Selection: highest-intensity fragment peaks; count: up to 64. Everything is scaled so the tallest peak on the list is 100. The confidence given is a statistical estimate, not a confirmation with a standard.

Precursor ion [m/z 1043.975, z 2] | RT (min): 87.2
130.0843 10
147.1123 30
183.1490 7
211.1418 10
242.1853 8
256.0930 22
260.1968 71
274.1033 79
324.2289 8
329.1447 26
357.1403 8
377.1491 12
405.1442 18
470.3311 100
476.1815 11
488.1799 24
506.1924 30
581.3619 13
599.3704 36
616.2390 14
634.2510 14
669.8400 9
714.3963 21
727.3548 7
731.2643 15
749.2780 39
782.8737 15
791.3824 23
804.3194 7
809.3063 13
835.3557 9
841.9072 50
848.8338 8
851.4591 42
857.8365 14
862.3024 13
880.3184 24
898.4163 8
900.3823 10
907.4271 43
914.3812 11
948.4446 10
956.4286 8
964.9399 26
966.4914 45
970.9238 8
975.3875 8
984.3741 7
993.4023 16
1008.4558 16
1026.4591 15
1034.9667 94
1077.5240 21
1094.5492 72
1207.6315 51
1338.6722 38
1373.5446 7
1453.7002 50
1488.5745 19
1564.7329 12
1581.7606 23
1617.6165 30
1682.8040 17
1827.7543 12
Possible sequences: {"ASDMTQDMIQDHDEPILK": "very strong"}
Chemical formula: C86H139N23O33S2
Monoisotopic mass: 2085.9347 Da
Explained intensity: 92%
Bonds covered: 17 of 17
Protein: Nucleosome assembly protein 1-like 1 (HPBE_LOCUS6698, A0A183FIH4)
Peak assignments: y1-NH3 (130.08); y1 (147.11); y2-H2O (242.19); b3-H2O (256.09); y2 (260.20); b3 (274.10); int. PIL (324.23); a4 (377.15); b4 (405.14); y4 (470.33); int. DMTQ (476.18); b5-H2O (488.18); b5 (506.19); y5-H2O (581.36); y5 (599.37); b6-H2O (616.24); b6 (634.25); y11 2+ (669.84); y12 2+ (727.35); b7-H2O (731.26); b7 (749.28); y13-NH3 2+ (782.87); y13 2+ (791.38); b14 2+ (809.31); y14 2+ (841.91); b15-H2O 2+ (848.83); y7 (851.46); b15 2+ (857.84); b8-H2O (862.30); b8 (880.32); y15-H2O 2+ (898.42); y15 2+ (907.43); b16 2+ (914.38); y16-NH3 2+ (956.43); y16 2+ (964.94); y8 (966.49); b17 2+ (970.92); b9-H2O (975.39); b9 (993.40); y17 2+ (1008.46); p-H2O 2+ (1034.97); y9-NH3 (1077.52); y9 (1094.55); y10 (1207.63); y11 (1338.67); b12 (1373.54); y12 (1453.70); b13 (1488.57); y13-NH3 (1564.73); y13 (1581.76); b14 (1617.62); y14 (1682.80); b16 (1827.75)

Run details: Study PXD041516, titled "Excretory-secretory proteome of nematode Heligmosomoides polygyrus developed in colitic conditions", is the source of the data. Sample species: Heligmosomoides polygyrus bakeri. Recorded for this sample: material: excretory-secretory products; time: L4 stage (6 days post infection). Digestion enzyme: trypsin. For these measurements the instrument was LTQ Orbitrap Elite.